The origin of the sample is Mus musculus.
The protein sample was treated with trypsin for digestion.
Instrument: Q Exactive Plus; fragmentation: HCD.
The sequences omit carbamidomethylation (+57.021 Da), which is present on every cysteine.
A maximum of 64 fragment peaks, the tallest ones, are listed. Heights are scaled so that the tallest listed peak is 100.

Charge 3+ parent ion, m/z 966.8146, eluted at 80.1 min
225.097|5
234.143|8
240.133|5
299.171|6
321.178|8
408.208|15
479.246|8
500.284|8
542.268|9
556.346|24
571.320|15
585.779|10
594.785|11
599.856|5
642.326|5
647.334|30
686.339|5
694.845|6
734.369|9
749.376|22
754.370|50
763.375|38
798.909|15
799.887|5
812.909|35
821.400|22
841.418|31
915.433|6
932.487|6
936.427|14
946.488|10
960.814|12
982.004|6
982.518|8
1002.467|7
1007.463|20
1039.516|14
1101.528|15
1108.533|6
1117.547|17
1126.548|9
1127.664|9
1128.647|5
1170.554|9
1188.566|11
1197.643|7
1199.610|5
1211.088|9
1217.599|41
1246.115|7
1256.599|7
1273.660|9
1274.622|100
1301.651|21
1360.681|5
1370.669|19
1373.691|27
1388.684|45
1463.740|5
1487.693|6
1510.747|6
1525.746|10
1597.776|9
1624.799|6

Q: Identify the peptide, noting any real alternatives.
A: RLTEAPSCSVSISHVGPIADSSPAASSSK, probability 0.99

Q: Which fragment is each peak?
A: internal SH (225.097), y2 (234.143), internal PAA (240.133), y3 (321.178), y4 (408.208), y5 (479.246), b4 (500.284), b10-H2O++ (542.268), b5 (571.320), b11-H2O++ (585.779), b11++ (594.785), b12-H2O++ (642.326), y7 (647.334), b13++ (694.845), y8 (734.369), b14-H2O++ (754.370), b14++ (763.375), b15++ (812.909), y9 (821.400), b16++ (841.418), b8 (915.433), y10 (936.427), b18++ (946.488), p-H2O+++ (960.814), b19++ (982.004), b9 (1002.467), y11 (1007.463), b20++ (1039.516), b10 (1101.528), b22-H2O++ (1117.547), b22++ (1126.548), b11-H2O (1170.554), b11 (1188.566), y13 (1217.599), b25++ (1246.115), a12 (1273.660), y14 (1274.622), b12 (1301.651), a13 (1360.681), b13-H2O (1370.669), y15 (1373.691), b13 (1388.684), y16 (1510.747), b14 (1525.746), y17 (1597.776), b15 (1624.799)

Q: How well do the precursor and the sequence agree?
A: The mass error is +1.1 ppm, as the calculated m/z is 966.8136.

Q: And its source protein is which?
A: PHD finger protein 24 (Phf24, Q80TL4), residues 327 to 355.